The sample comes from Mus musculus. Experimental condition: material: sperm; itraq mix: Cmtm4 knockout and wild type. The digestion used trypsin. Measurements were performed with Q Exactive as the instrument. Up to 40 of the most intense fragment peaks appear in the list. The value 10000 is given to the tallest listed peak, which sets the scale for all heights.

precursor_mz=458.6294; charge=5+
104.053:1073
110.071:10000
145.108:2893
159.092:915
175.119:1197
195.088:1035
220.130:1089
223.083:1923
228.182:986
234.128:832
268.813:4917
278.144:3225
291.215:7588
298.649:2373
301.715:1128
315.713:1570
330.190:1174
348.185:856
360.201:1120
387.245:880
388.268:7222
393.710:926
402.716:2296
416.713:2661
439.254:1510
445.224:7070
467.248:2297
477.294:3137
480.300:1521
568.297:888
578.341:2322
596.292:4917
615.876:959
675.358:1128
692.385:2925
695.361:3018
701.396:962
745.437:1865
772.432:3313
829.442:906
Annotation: y1 +K[iTRAQ4plex] at 291.215, y2 +W at 477.294, y3 +T at 578.341, y4 +N at 692.385, y5 +H at 829.442, b2 +[iTRAQ4plex]-GQ at 330.190, b3 +H at 467.248, b3²⁺ at 234.128, b4 +E at 596.292, b4²⁺ at 298.649, b5 +V at 695.361, b5²⁺ at 348.185, b6²⁺ +H at 416.713, b6³⁺ at 278.144, b7²⁺ +G at 445.224, y4-NH3 at 675.358, a3 at 439.254, a4 at 568.297, internal HG at 195.088, imm. M at 104.053, imm. H at 110.071, imm. W at 159.092, whole tag at 145.108
Best hit: [iTRAQ4plex]-GQHEVHGMPSANAHNTWK[iTRAQ4plex]
Match confidence: confident
Alternatives: -
Modified residues: an iTRAQ 4-plex tag on the N-terminus and an iTRAQ 4-plex tag on K18; Chemical formula: C93[13C]6H149N31[15N]2O28S; Calculated mass: 2288.1113 Da; Precursor error: -0.3 ppm; Bond coverage: 11 of 17; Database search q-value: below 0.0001; From protein: Stromal cell-derived factor 2-like protein 1 (Sdf2l1, Q9ESP1); Organism: Mus musculus; Neutral mass: 2288.111 Da; Order not shown by the fragments: G1-Q2, M8-A13